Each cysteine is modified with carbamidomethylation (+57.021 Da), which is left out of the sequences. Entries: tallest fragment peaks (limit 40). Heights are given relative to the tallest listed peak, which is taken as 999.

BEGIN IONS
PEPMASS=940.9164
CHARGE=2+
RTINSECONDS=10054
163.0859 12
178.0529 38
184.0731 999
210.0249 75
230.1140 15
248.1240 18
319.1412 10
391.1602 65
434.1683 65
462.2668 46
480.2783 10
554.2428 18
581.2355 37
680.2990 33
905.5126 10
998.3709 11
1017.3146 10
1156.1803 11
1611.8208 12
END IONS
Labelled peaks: 248.1240: y2 +TQ | 319.1412: b2 +[+43.0058]-FQ | 434.1683: b3 +D | 581.2355: b4 +F | 680.2990: b5 +V | 230.1140: y2-H2O | 163.0859: a1
What it could be:
* [+43.0058]-FQDFVSEYMLIGCTQ	0.40
Observed mass: 1879.818 Da

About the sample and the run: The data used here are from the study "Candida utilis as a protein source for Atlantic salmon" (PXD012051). The sample derives from Salmo salar. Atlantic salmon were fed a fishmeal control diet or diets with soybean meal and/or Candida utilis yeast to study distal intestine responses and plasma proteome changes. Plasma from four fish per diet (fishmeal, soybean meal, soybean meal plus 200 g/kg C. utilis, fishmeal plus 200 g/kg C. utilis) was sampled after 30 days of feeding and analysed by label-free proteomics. Sample conditions: material: blood plasma. For digestion, trypsin was used. Run on Q Exactive.